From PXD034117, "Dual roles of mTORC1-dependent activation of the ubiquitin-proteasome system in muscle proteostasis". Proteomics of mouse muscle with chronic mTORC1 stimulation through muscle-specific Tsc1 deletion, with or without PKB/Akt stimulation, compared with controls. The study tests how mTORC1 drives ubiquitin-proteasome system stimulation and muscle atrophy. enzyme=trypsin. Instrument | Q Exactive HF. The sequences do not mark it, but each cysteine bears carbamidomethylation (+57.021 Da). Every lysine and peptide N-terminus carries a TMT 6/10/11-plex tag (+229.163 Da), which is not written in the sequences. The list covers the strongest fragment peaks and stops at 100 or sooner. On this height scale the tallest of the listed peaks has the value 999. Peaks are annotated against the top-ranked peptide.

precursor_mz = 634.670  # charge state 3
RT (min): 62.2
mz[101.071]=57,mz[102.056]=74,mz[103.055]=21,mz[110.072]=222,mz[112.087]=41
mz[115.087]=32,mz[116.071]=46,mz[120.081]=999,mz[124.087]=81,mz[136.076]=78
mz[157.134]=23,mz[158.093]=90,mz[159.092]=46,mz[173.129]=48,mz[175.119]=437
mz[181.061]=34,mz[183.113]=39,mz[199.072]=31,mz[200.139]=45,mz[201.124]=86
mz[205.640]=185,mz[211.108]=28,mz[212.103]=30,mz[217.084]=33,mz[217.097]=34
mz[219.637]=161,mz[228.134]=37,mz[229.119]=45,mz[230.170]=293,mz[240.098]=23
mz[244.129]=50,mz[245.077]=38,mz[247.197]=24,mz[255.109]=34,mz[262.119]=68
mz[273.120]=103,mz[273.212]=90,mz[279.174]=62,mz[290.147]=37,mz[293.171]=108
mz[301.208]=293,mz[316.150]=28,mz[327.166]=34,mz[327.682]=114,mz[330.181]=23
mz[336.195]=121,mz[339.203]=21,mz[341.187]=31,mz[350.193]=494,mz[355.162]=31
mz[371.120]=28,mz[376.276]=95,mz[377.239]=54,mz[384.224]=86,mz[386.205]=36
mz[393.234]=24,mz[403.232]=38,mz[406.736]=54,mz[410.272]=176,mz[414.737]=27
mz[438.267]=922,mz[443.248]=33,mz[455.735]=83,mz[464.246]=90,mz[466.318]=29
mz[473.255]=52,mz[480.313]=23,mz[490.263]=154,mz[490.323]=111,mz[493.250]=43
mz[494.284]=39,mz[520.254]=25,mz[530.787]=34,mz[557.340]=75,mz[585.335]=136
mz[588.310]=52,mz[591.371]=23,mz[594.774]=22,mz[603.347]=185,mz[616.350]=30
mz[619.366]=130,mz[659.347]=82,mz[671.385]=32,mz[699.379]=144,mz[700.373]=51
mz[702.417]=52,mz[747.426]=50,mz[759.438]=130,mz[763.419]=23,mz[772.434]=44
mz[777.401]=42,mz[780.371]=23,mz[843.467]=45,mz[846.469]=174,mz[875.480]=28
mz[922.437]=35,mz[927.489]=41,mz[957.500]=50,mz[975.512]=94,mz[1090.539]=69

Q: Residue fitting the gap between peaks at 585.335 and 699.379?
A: Here the gap is 114.044, a match for asparagine (N) with its residue mass of 114.043.

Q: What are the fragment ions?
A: 175.12 y(1) | 290.15 y(2) | 403.23 y(3) | 490.26 y(4) | 603.35 y(5) | 702.42 y(6) | 759.44 y(7) | 846.47 y(8) | 975.51 y(9) | 1090.54 y(10) | 301.21 b(1) | 438.27 b(2) | 219.64 b(2) 2+ | 585.34 b(3) | 293.17 b(3) 2+ | 699.38 b(4) | 350.19 b(4) 2+ | 406.74 b(5) 2+ | 927.49 b(6) | 464.25 b(6) 2+ | 158.09 y(1)-NH3 | 273.12 y(2)-NH3 | 386.21 y(3)-NH3 | 414.74 y(8)-H2O 2+ | 957.50 y(9)-H2O | 341.19 b(4)-H2O 2+ | 455.74 b(6)-NH3 2+ | 520.25 b(7)-NH3 2+ | 273.21 a(1) | 410.27 a(2) | 557.34 a(3) | 671.39 a(4) | 173.13 internal-LS-CO | 183.11 internal-LS-H2O | 199.07 internal-ES-H2O | 200.14 internal-NL-CO | 201.12 internal-LS | 217.08 internal-ES | 228.13 internal-NL | 229.12 internal-LD | 244.13 internal-SGV | 245.08 internal-DE | 262.12 internal-FN | 316.15 internal-SLD | 102.06 E immonium | 110.07 H immonium | 112.09 R-NH3 immonium | 120.08 F immonium | 230.17 whole tag

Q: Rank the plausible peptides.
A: AHFNLDESGVLSLDR [0.99]
Probable second peptide in the scan: FLEQQNAALAAEVNR (3+), giving 490.32 b(2) | 588.31 y(5) | 619.37 b(3) | 659.35 y(6) | 747.43 b(4) | 772.43 y(7) | 843.47 y(8) | 875.48 b(5)